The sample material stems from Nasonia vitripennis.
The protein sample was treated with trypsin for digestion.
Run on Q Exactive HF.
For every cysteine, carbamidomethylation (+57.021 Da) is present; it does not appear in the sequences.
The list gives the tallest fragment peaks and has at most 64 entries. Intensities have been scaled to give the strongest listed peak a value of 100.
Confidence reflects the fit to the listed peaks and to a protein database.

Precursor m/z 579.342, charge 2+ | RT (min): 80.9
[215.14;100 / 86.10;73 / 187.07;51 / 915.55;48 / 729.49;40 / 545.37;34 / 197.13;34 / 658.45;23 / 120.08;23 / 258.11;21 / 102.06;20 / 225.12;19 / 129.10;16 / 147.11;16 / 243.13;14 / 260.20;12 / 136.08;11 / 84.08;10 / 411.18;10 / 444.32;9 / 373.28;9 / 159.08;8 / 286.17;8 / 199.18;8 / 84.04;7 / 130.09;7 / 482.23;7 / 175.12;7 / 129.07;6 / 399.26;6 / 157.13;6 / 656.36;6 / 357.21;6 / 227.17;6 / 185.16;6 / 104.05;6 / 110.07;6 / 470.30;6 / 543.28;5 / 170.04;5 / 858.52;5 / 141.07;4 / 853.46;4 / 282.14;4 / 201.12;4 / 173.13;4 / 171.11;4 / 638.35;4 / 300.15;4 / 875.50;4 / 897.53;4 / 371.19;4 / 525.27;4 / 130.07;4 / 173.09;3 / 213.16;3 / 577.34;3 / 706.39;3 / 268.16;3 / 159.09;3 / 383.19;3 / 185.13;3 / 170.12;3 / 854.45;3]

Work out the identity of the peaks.
84.04 → immonium E-H2O
84.08 → immonium K-NH3
86.10 → immonium L/I
102.06 → a1
129.10 → y1-H2O
130.09 → y1-NH3
147.11 → y1
157.13 → int. AI-CO
159.08 → int. GE-CO
171.11 → int. IG
173.09 → int. TA
185.13 → int. AI
187.07 → int. GE
199.18 → int. LL-CO
215.14 → a2
225.12 → b2-H2O
227.17 → int. LL
243.13 → b2
258.11 → int. GEA
260.20 → y2
268.16 → int. AIT-H2O
282.14 → b3-H2O
286.17 → int. AIT
300.15 → b3
357.21 → int. AITA
371.19 → int. IGEA
373.28 → y3
399.26 → int. ITAL
411.18 → b4-H2O
444.32 → y4
482.23 → b5-H2O
545.37 → y5
658.45 → y6
729.49 → y7
858.52 → y8
897.53 → y9-H2O
915.55 → y9

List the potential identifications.
EIGEAITALLK
Probability correct: 99%

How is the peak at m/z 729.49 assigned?
For m/z 729.49, the assignment is y7: the last 7 residues (AITALLK), charge 1+.

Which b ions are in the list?
b2 and b3.

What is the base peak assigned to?
m/z 215.14 represents a2, namely the first 2 residues (EI), charge 1+, minus CO.

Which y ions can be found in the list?
y1, y2, y3, y4, y5, y6, y7, y8 and y9.